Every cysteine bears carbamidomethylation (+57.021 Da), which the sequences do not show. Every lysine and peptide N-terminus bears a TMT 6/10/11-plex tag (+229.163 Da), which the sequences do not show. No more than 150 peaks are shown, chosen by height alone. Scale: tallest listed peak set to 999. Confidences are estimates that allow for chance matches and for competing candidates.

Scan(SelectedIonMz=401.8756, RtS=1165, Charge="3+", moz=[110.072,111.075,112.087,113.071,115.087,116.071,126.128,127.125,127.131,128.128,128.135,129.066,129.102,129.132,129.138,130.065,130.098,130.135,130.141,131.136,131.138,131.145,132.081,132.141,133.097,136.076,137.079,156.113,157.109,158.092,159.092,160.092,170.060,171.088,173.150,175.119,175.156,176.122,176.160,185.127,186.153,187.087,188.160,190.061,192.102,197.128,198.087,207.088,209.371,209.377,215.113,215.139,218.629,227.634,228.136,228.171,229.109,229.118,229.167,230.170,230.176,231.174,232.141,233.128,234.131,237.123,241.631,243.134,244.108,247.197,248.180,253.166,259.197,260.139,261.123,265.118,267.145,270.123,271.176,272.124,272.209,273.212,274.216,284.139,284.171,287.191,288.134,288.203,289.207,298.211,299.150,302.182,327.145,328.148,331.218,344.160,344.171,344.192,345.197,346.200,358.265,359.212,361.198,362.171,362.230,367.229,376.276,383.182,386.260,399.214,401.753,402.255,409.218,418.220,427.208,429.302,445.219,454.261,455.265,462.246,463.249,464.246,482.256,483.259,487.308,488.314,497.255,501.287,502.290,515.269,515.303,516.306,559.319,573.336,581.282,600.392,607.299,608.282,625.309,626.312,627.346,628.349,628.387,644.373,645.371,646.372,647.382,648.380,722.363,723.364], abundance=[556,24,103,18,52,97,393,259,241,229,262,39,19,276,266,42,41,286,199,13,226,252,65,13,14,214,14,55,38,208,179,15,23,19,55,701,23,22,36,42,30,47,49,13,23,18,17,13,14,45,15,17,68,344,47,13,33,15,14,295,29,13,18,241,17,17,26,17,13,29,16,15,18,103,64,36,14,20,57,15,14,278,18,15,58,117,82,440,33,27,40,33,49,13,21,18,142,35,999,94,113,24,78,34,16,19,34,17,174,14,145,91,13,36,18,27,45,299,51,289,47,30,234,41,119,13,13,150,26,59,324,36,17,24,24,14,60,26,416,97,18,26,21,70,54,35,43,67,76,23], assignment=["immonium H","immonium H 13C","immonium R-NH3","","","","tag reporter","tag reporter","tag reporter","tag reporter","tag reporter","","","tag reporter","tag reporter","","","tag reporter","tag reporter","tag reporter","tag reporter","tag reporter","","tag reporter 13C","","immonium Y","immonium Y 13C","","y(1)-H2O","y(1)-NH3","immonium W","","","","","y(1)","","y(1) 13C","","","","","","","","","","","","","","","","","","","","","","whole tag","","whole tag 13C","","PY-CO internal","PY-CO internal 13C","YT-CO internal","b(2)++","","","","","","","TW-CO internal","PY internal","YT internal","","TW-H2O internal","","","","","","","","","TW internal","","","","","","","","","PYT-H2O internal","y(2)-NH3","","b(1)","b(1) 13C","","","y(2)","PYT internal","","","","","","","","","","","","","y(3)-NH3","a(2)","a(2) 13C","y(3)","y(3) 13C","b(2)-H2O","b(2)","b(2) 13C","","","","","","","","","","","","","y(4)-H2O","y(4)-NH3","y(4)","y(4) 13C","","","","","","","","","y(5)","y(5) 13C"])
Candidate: DHPYTWR (99%)
Molecular formula: C53[13C]4H79N14[15N]O14; Theoretical neutral mass: 1202.6035 Da; Precursor mass error: +1.2 ppm; Matched intensity: 65%; Bonds covered: 6 of 6; Precursor neutral mass: 1202.605 Da

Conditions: The sample derives from Homo sapiens. The sample: run type: fraction series; material: cells; fraction: 3. The proteins underwent trypsin digestion. Instrument: Q Exactive HF; fragmentation: HCD.